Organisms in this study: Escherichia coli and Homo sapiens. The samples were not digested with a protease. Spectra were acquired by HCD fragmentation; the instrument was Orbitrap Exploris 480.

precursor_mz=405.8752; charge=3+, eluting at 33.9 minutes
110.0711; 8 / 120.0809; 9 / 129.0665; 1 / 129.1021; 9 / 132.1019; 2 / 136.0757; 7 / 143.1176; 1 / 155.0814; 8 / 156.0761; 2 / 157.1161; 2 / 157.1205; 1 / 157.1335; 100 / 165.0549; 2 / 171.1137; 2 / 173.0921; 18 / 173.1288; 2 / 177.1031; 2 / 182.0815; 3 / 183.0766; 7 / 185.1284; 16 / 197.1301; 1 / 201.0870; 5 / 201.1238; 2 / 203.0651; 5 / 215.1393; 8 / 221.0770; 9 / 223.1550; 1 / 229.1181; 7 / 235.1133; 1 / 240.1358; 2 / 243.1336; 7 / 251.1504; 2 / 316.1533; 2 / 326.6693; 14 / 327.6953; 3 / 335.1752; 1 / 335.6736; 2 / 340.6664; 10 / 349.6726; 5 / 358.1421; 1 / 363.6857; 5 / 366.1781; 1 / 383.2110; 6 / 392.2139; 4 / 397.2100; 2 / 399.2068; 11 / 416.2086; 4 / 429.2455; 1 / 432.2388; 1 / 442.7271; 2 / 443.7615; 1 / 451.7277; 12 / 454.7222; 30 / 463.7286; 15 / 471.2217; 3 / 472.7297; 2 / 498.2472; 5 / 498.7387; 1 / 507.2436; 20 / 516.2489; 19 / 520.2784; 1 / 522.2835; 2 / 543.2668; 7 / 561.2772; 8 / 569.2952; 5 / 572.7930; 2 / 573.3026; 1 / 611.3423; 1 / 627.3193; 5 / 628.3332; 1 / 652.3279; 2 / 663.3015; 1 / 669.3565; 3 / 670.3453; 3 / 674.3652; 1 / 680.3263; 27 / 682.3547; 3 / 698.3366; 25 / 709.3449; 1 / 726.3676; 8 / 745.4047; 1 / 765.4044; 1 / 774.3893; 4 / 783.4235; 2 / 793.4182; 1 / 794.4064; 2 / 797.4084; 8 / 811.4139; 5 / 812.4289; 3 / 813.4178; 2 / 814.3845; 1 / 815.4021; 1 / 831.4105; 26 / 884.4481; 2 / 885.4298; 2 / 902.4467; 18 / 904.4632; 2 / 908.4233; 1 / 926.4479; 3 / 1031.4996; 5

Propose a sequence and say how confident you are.
AIEAGFRHIDS (confident)

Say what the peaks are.
157.13 [a2] | 831.41 [y7] | 507.24 [y9-H2O++] | 516.25 [y9++] | 902.45 [y8] | 173.09 [internal EA-CO] | 185.13 [b2] | 451.73 [y8++] | 120.08 [imm(F)] | 221.08 [y2] | 110.07 [imm(H)] | 215.14 [internal IE-CO] | 183.08 [internal EA-H2O] | 229.12 [internal ID] | 243.13 [internal IE] | 203.07 [y2-H2O] | 1031.50 [y9] | 201.09 [internal EA] | 627.32 [y5] | 416.21 [y7++] | 774.39 [y6] | 471.22 [y4] | 572.79 [y10++] | 201.12 [internal ID-CO] | 251.15 [internal HI] | 885.43 [y8-NH3] | 316.15 [y3-H2O] | 442.73 [y8-H2O++] | 432.24 [internal AGFR] | 814.38 [y7-NH3] | 366.18 [internal HID] | 223.16 [internal HI-CO] | 129.07 [internal AG] | 745.40 [b7]

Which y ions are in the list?
y2, y4, y5, y6, y7, y8, y9 and y10.

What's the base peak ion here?
Assignment for m/z 157.1335: a2, i.e. the first 2 residues (AI), charge 1+, minus CO.

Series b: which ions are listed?
b2 and b7.